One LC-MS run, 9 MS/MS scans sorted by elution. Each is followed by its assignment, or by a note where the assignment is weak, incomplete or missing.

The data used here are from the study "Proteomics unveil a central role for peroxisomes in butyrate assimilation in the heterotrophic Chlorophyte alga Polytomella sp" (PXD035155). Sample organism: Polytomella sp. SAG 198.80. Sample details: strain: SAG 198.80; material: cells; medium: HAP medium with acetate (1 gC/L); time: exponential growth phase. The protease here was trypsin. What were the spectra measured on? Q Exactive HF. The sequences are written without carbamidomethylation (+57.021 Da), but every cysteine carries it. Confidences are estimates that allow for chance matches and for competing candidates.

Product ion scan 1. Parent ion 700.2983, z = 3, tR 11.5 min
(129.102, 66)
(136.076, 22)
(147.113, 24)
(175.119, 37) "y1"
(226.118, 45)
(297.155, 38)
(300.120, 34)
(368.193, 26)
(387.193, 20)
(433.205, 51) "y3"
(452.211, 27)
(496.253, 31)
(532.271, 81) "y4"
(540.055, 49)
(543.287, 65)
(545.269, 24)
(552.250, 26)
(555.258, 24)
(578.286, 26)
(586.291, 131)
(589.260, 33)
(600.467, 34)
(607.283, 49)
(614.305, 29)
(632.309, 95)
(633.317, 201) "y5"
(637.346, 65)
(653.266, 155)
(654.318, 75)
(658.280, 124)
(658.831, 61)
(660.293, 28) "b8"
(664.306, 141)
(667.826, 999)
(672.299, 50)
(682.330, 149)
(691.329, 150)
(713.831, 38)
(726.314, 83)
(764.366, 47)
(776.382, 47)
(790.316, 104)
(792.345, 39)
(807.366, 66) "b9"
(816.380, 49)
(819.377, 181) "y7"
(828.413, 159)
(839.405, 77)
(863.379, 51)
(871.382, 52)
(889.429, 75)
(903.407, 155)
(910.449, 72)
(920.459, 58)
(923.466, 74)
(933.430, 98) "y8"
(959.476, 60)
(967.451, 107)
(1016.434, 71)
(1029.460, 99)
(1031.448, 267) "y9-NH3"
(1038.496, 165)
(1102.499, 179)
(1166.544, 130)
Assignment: SGGDKTGGFEDDNGETVEER
Posterior probability: 90%
Precursor mass error: +0.4 ppm
Matched intensity: 17%
Measured neutral mass: 2097.873 Da

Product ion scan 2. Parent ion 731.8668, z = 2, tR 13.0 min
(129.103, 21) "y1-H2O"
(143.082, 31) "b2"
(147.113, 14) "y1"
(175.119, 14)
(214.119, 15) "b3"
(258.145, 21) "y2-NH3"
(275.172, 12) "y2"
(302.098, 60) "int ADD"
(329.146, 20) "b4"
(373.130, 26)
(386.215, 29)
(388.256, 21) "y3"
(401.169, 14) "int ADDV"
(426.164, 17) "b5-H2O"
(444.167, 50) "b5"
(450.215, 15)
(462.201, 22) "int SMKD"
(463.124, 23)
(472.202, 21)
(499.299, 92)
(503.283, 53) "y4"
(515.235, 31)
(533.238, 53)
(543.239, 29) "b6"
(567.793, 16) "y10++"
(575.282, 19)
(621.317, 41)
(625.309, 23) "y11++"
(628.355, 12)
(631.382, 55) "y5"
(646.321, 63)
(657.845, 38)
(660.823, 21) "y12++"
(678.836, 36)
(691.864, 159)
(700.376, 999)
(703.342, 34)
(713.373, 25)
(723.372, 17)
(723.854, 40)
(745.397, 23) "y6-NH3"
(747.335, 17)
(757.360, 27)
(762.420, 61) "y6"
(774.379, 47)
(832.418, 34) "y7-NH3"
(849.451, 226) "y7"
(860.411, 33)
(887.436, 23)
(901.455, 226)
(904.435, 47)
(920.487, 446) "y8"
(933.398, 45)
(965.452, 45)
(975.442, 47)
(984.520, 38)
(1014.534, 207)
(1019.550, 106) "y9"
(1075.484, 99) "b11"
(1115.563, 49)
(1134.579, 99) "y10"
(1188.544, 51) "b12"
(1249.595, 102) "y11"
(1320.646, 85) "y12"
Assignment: AAADDVASMKDIQK
Posterior probability: 99%
Precursor mass error: +3.9 ppm
Matched intensity: 41%
Measured neutral mass: 1461.719 Da

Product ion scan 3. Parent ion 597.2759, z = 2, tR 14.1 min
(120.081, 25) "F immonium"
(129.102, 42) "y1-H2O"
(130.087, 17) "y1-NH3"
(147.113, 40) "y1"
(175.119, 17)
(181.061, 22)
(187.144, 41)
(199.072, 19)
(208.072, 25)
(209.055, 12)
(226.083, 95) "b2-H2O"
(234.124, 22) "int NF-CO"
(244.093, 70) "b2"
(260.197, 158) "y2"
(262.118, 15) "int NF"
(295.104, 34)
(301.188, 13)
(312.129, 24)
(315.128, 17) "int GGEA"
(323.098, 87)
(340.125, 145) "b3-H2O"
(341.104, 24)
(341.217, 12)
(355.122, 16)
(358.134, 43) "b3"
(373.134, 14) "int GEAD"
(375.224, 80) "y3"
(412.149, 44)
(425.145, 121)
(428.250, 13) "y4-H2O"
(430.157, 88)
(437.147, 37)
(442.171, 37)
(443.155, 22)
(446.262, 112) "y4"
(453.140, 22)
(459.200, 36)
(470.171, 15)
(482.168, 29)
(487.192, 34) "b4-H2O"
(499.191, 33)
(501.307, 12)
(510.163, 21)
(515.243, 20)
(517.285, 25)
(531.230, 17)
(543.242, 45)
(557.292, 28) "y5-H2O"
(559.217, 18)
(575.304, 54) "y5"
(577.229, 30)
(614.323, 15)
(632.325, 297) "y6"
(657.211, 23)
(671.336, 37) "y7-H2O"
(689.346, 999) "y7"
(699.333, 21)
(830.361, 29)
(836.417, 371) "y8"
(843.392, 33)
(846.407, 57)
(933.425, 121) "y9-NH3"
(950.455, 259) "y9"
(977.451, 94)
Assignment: ENNFGGEADLK
Posterior probability: 99%
Precursor mass error: +1.0 ppm
Matched intensity: 71%
Measured neutral mass: 1192.537 Da

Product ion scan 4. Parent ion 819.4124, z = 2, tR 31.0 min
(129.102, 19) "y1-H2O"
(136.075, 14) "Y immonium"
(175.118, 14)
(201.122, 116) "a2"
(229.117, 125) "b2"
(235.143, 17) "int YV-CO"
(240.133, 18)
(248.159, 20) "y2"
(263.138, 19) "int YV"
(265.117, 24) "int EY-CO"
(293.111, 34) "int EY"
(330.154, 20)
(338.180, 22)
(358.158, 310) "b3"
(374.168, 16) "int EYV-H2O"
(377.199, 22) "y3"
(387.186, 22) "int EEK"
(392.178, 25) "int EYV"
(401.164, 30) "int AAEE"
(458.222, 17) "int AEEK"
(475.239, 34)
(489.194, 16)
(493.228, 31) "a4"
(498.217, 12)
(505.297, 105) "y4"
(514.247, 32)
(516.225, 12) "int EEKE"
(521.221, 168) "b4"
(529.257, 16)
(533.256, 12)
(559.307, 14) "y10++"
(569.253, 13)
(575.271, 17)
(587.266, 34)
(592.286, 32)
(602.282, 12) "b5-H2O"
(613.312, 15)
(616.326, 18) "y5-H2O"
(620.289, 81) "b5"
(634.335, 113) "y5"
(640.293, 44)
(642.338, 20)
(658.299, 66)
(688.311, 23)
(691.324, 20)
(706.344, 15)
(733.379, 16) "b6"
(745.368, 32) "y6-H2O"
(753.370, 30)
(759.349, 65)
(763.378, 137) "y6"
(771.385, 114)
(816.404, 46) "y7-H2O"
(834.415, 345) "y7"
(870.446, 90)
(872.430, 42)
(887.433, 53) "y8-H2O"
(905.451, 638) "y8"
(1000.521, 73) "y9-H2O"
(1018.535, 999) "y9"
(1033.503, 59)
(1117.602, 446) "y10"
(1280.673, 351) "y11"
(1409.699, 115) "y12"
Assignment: DLEYVLAAEEKETK
Posterior probability: 99%
Precursor mass error: -5.7 ppm
Matched intensity: 84%
Measured neutral mass: 1636.810 Da

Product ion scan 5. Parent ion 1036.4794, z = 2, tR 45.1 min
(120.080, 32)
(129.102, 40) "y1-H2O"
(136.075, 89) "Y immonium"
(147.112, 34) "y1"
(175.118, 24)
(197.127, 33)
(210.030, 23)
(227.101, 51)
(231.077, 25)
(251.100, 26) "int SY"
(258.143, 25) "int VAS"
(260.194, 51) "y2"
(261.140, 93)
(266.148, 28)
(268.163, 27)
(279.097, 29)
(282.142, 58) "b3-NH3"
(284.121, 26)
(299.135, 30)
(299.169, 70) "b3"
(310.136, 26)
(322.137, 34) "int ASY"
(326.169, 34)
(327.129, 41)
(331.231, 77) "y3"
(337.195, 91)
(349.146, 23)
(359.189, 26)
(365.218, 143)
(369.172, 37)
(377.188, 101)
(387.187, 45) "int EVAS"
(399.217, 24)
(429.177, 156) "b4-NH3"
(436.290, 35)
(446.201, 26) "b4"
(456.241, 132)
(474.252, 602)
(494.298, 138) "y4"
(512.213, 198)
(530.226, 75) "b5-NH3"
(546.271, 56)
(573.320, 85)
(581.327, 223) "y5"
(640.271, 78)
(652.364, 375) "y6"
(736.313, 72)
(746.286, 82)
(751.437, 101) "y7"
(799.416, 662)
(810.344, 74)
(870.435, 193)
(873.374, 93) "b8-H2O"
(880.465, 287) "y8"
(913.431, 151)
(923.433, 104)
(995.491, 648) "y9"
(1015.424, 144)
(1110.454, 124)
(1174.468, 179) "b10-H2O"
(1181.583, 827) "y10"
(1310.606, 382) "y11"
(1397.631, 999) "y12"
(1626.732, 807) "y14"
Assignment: QGLM[+15.9949]TQSEWDEVASYALK
Posterior probability: 99%
Precursor mass error: -6.1 ppm
Matched intensity: 61%
Measured neutral mass: 2070.944 Da

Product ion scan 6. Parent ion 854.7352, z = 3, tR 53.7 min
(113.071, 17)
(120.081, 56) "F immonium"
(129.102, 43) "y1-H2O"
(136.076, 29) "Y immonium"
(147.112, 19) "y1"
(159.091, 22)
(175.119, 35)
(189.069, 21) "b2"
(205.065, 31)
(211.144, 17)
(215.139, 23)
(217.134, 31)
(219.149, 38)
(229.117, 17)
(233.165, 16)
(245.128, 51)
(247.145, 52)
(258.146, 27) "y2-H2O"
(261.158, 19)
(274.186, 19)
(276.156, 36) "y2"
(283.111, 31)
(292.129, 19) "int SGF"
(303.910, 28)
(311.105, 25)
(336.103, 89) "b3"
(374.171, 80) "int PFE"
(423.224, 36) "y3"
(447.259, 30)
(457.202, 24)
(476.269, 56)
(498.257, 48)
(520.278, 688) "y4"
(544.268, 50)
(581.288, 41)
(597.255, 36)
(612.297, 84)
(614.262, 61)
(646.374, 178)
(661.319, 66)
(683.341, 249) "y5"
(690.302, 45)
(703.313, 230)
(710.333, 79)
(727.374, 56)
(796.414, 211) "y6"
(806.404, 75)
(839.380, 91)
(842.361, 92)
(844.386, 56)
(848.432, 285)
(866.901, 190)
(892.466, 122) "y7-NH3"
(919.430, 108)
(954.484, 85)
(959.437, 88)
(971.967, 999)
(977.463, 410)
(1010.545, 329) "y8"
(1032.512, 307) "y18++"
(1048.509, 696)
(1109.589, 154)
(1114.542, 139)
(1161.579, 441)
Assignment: GMM[+15.9949]YSASGFFDDKVTILYPFEK
Posterior probability: 60%
Could also be: GM[+15.9949]MYSASGFFDDKVTILYPFEK (prob. 30%)
Positional isomers that this scan does not fully resolve.
Measured neutral mass: 2561.184 Da

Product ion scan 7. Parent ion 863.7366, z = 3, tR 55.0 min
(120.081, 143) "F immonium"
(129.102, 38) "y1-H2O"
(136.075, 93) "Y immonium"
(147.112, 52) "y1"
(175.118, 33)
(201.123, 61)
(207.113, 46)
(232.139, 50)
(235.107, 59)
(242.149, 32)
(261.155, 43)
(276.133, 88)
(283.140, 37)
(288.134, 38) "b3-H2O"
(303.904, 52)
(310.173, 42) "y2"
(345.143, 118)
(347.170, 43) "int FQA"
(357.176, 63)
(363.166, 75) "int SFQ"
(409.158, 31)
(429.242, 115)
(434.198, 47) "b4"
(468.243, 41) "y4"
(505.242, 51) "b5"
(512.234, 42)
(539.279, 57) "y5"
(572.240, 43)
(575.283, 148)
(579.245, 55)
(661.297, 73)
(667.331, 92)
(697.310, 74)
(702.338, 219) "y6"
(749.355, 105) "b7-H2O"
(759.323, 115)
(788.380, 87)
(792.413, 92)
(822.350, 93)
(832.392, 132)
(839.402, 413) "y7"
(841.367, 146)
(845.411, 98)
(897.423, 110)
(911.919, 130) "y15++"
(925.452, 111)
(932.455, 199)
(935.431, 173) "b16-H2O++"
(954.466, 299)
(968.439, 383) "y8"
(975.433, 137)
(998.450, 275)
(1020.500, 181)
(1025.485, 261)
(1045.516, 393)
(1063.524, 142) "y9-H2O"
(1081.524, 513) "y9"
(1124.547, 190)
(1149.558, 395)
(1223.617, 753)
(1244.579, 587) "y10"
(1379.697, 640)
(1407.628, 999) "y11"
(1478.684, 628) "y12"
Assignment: ASFQAYVTQDAYYLEHYASAYK
Posterior probability: 99%
Precursor mass error: +0.8 ppm
Matched intensity: 45%
Measured neutral mass: 2588.188 Da

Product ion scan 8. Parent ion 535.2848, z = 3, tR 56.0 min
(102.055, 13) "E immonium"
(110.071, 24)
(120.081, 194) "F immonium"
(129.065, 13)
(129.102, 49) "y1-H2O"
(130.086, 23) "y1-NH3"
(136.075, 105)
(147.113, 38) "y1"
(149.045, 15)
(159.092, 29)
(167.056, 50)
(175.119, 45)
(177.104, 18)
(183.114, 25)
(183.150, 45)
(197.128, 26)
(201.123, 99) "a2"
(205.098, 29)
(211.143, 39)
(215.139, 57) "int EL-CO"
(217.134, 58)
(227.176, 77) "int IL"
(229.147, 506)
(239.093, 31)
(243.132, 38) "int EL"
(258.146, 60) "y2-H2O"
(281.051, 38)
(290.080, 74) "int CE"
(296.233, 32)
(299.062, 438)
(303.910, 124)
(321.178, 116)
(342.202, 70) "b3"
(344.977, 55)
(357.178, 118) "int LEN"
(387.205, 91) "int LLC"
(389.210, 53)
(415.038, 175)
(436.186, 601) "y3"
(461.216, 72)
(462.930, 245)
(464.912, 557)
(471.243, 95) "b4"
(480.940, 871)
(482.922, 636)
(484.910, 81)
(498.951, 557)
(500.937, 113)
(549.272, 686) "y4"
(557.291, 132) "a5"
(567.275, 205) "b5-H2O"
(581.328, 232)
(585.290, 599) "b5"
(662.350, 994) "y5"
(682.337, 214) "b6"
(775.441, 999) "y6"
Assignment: VELENPFILLCEK
Posterior probability: 99%
Precursor mass error: -0.1 ppm
Matched intensity: 50%
Measured neutral mass: 1602.833 Da

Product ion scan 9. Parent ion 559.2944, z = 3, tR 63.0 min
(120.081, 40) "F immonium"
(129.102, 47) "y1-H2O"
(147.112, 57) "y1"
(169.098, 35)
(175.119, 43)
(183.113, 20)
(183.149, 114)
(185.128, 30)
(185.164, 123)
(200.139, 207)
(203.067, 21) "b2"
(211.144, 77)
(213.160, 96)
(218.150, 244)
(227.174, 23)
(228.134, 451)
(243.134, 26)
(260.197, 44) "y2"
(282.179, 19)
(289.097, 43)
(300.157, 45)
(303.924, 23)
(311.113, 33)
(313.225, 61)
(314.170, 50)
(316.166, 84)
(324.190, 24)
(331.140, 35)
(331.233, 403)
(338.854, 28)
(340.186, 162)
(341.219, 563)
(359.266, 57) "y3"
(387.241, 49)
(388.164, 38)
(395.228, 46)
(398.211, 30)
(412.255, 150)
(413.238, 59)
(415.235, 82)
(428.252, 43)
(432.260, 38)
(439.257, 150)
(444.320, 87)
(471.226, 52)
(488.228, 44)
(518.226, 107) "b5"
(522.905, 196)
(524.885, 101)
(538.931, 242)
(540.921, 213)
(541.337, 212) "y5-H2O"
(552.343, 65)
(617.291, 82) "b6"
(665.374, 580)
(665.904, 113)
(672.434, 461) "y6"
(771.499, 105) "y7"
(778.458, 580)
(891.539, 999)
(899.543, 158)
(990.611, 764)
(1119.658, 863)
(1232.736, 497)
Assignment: SDPAFVCQVLAEVIK
Posterior probability: 90%
Precursor mass error: -2.2 ppm
Matched intensity: 12%
Measured neutral mass: 1674.861 Da